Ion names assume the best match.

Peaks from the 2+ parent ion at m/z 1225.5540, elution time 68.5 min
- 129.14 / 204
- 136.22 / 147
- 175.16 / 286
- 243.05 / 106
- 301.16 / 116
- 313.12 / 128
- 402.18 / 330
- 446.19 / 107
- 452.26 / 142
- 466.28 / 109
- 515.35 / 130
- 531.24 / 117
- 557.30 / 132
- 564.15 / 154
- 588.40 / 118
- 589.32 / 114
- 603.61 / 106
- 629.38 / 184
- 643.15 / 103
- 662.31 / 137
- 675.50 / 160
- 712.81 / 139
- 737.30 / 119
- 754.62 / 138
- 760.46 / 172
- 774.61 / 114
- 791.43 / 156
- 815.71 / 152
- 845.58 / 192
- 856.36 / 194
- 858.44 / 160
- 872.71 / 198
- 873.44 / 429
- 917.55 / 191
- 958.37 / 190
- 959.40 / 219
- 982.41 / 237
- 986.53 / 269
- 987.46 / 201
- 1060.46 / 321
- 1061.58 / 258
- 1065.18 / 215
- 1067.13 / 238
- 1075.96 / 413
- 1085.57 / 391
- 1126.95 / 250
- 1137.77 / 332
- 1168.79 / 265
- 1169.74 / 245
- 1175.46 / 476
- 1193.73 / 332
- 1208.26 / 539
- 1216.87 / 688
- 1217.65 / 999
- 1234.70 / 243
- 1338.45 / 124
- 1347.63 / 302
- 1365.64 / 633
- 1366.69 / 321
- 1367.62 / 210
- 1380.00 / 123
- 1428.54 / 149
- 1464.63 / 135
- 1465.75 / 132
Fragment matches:
175.16	y1 +R
515.35	y4 +INL
629.38	y5 +N
760.46	y6 +M
1060.46	y8 +NW
1175.46	y9 +D
1365.64	y11 +SC
1464.63	y12 +V
1075.96	y18^2
1168.79	y20^2 +GE
301.16	b3 +NGE
873.44	b8
986.53	b9 +L
1085.57	b10 +V
662.31	b6-NH3
856.36	b8-NH3
958.37	a9
402.18	y3 or b4
1216.87	prec-H2O^2
136.22	immonium Y
987.46	b9 M+1
1061.58	y8 M+1
1366.69	y11 M+1
1465.75	y12 M+1
Proposed peptides:
* NGETYNGHLVSCDNWMNINLR | 99%
Explained intensity: 46%
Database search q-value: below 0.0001
Organism: Mus musculus
Precursor neutral mass: 2449.093 Da
Residues whose order the peaks leave open: G2-E3, T4-H8, S11-C12, N14-W15, I18-L20

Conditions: Sample origin: Mus musculus. Recorded for this sample: strain: TX1072 female embryonic stem cell line or derived clone; material: embryonic stem cell nuclear extract; extract: anti-FLAG immunoprecipitation, on-bead digest. The digest was prepared with trypsin. Instrument = Orbitrap Fusion; fragmentation = HCD. Fragment m/z values are accurate only to about 0.5.